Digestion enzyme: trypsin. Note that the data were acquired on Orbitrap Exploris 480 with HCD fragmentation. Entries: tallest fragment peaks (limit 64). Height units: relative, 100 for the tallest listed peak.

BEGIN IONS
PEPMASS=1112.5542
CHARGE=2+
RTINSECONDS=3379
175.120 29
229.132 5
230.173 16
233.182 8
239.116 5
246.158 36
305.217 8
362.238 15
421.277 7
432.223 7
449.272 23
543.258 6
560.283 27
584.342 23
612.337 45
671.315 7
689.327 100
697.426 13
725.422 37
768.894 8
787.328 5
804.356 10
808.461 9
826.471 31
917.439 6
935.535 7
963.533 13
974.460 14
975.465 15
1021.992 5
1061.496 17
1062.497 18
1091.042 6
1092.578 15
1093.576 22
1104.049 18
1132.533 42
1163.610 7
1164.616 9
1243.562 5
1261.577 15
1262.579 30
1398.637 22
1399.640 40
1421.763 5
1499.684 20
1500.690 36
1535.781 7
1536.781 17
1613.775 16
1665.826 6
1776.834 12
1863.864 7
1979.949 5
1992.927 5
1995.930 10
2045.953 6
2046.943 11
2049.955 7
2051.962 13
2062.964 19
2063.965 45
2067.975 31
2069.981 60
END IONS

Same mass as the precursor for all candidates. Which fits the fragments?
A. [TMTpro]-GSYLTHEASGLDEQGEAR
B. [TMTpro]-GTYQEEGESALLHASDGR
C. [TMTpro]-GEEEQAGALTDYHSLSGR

Answer: A

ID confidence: confident
Marked peaks: 175.120: y_1 | 229.132: y_2-NH3 | 239.116: int. TH | 246.158: y_2 | 305.217: cleaved tag | 362.238: b_1 | 421.277: a_2 | 432.223: y_4 | 449.272: b_2 | 543.258: y_5-NH3 | 560.283: y_5 | 584.342: a_3 | 612.337: b_3 | 671.315: y_6-H2O | 689.327: y_6 | 697.426: a_4 | 725.422: b_4 | 787.328: y_7-NH3 | 804.356: y_7 | 808.461: b_5-H2O | 826.471: b_5 | 917.439: y_8 | 935.535: a_6 | 963.533: b_6 | 974.460: y_9 | 975.465: y_9 13C | 1061.496: y_10 | 1062.497: y_10 13C | 1092.578: b_7 | 1104.049: parent-NH3^2 | 1132.533: y_11 | 1163.610: b_8 | 1164.616: b_8 13C | 1243.562: y_12-H2O | 1261.577: y_12 | 1398.637: y_13 | 1499.684: y_14 | 1500.690: y_14 13C | 1535.781: b_12